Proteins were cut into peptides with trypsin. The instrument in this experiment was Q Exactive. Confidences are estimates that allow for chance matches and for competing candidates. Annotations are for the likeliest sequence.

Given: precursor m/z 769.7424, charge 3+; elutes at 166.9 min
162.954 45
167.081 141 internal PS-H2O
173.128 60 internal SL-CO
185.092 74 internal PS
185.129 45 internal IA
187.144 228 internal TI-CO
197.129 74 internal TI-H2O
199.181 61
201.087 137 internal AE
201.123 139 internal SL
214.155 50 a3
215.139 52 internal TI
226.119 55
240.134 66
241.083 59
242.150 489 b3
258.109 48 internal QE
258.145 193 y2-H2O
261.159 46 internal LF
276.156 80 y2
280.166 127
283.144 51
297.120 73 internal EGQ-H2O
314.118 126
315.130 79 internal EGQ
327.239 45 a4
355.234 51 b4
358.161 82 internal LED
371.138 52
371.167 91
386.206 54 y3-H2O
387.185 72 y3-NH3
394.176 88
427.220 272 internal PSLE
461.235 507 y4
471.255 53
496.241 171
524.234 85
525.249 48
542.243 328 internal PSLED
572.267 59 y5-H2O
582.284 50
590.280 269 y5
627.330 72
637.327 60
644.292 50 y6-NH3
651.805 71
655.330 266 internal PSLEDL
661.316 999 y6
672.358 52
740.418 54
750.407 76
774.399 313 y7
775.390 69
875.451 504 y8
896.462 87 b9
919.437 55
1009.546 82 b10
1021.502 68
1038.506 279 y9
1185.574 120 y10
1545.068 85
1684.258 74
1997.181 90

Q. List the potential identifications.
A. AGILPSLEDLLFYTIAEGQEK
Probability correct: 0.99

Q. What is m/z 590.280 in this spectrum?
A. m/z 590.280 = y5; the last 5 residues (EGQEK), charge 1+.